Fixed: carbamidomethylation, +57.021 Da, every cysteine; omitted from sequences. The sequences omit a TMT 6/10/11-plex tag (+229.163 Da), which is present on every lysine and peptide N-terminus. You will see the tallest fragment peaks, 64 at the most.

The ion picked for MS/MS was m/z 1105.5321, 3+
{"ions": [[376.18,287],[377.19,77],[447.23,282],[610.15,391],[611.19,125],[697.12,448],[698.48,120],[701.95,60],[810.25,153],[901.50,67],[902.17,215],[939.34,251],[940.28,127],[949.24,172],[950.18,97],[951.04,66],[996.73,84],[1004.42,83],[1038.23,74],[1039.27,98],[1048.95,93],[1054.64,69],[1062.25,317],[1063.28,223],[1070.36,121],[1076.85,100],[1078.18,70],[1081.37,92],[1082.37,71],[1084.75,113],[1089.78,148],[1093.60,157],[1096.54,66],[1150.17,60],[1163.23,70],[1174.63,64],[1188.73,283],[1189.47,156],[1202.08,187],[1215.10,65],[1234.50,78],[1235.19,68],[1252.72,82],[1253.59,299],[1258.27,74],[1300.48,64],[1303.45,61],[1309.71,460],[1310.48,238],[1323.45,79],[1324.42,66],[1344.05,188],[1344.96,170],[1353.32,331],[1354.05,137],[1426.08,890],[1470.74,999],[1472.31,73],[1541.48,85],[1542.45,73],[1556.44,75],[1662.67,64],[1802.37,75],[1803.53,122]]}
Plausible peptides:
- FDENDVITCFANFETDEVELSYAK, 0.99
Chemical formula: C142[13C]8H222N30[15N]2O50S
Error: +0.1 ppm
Explained intensity: 57%
Cleavages seen: 13 of 23
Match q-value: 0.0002
Protein: Heterogeneous nuclear ribonucleoprotein U (Hnrnpu, Q8VEK3)
Location: 376-399
Taxon: Mus musculus
Interpreted peaks: 376.18 -> y(1) | 447.23 -> y(2) | 610.15 -> y(3) | 697.12 -> y(4) | 810.25 -> y(5) | 939.34 -> y(6) | 1038.23 -> y(7) | 996.73 -> y(15)++ | 1076.85 -> y(16)++ | 949.24 -> b(6) | 1062.25 -> b(7) | 1163.23 -> b(8) | 1323.45 -> b(9) | 1541.48 -> b(11) | 902.17 -> b(13)++ | 1188.73 -> b(18)++ | 1252.72 -> b(19)++ | 1309.71 -> b(20)++ | 1353.32 -> b(21)++ | 1174.63 -> y(18)-H2O++ | 1300.48 -> b(20)-H2O++ | 1344.05 -> b(21)-H2O++ | 1426.08 -> b(22)-H2O++ or b(22)-NH3++ | 611.19 -> y(3) isotope | 940.28 -> y(6) isotope | 950.18 -> b(6) isotope | 1063.28 -> b(7) isotope | 1324.42 -> b(9) isotope | 1542.45 -> b(11) isotope

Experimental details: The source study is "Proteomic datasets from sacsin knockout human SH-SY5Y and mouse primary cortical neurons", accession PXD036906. Organism of origin: Mus musculus. The proteins underwent trypsin digestion. The technique used to fragment the peptides was CID. The fragment scans are low resolution (about ±0.5 m/z).